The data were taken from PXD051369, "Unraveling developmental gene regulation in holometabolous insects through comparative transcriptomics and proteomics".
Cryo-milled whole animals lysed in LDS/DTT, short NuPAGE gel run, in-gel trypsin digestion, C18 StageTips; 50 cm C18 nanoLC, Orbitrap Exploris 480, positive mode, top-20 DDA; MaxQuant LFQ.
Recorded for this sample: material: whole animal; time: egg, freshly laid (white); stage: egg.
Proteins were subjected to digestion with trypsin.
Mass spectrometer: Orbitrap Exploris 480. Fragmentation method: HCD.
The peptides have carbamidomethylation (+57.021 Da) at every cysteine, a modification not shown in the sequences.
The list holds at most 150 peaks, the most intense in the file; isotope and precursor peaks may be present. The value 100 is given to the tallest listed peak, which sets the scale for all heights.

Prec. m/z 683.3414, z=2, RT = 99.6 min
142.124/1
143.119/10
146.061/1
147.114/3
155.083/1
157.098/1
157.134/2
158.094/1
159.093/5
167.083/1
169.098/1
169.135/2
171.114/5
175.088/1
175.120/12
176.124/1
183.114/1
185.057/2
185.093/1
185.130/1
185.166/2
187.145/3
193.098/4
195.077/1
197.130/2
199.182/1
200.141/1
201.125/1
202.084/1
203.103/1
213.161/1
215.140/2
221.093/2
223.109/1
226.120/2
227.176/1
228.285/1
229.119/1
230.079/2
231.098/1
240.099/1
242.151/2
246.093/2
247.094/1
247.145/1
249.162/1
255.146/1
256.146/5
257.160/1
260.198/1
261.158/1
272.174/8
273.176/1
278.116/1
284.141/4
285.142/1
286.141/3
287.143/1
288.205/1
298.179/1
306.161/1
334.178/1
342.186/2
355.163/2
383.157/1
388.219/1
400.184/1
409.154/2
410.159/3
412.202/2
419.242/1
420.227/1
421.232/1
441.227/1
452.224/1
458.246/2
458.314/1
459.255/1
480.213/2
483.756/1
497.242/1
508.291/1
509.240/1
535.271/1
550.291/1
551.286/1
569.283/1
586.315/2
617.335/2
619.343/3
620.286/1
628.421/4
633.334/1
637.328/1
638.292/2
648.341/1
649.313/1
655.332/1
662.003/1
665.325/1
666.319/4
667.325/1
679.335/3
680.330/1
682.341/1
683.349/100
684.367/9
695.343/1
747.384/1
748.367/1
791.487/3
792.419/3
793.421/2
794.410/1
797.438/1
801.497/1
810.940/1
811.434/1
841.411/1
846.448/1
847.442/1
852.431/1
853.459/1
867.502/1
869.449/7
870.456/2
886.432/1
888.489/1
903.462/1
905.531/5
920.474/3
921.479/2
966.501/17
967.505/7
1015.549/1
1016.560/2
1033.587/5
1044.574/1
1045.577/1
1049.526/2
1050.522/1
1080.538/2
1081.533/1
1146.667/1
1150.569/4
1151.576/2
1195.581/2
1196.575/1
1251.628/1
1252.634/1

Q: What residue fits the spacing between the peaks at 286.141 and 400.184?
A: For a gap of 114.043, the match is asparagine (N), with residue mass 114.043.

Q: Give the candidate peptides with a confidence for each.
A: GLDNPWPQWPR (confident, 99%)

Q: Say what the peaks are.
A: a2 at 143.12, y1-17 at 158.09, W immonium at 159.09, b2 at 171.11, y1 at 175.12, y1 13C at 176.12, y2-17 at 255.15, y2 at 272.17, y2 13C at 273.18, b3 at 286.14, b3 13C at 287.14, y5^2+ at 342.19, b4-17 at 383.16, b4 at 400.18, int WPQ at 412.20, y3-17 at 441.23, y3 at 458.25, b5-17 at 480.21, y7^2+ at 483.76, b5 at 497.24, y4-17 at 569.28, y4 at 586.32, y6-17 at 852.43, y6 at 869.45, y6 13C at 870.46, y7 at 966.50, y7 13C at 967.51, y8 at 1080.54, y8 13C at 1081.53, y9 at 1195.58, y9 13C at 1196.58

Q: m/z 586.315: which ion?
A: m/z 586.315 is due to y4, that is, the last 4 residues (QWPR), charge 1+.